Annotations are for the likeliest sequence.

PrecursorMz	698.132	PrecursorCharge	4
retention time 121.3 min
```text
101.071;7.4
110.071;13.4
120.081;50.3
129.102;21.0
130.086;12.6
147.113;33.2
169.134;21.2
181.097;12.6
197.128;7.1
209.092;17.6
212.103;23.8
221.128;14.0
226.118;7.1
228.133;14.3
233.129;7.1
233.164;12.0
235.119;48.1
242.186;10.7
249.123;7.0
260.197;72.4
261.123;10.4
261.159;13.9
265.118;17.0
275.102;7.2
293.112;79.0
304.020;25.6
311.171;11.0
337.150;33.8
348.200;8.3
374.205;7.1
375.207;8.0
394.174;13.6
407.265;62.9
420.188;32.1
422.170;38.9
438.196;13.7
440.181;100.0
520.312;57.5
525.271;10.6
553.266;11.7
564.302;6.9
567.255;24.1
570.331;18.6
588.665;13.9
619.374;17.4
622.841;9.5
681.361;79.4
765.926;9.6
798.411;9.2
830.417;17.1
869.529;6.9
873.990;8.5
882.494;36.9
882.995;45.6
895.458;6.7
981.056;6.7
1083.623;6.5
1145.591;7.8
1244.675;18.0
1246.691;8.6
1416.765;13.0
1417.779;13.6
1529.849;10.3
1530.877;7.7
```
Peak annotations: 260.197 is y2, 520.312 is y4, 120.081 is Imm-F, 882.995 is y15++ M+1, 882.494 is y15++, 337.150 is b3-H2O, 147.113 is y1, 129.102 is y1-H2O, 209.092 is b2-H2O, 619.374 is y5, 830.417 is b7, 588.665 is y15+++, 438.196 is b4-H2O, 1417.779 is y12 M+1, 110.071 is Imm-H, 1416.765 is y12, 130.086 is y1-NH3, 311.171 is internal-NPV, 242.186 is y2-H2O, 1529.849 is y13, 873.990 is y15-NH3++, 348.200 is internal-PHL, 101.071 is Imm-Q, 374.205 is internal-PYL, 869.529 is y7, 1083.623 is y9
Interpretation: EPQTFLNPVPHLSFVVDHIVPYLK
Estimated probability: 0.90
Modified residues: none
Matched intensity: 41%
Bonds covered: 10 of 23
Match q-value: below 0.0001
From protein: Probable malate:quinone oxidoreductase (mqo, A0AAI8QH39)
Position in protein: 103-126
Precursor neutral mass: 2788.499 Da
Residues whose order the peaks leave open: E1-N7, P8-V9, P10-H11, S13-V15, V16-D17, H18-I19, P21-Y22

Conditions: The origin of the sample is Helicobacter cinaedi CCUG 18818 = ATCC BAA-847. Sample details: strain: ATCC BAA-847. The digestion used trypsin. Recorded on Q Exactive HF.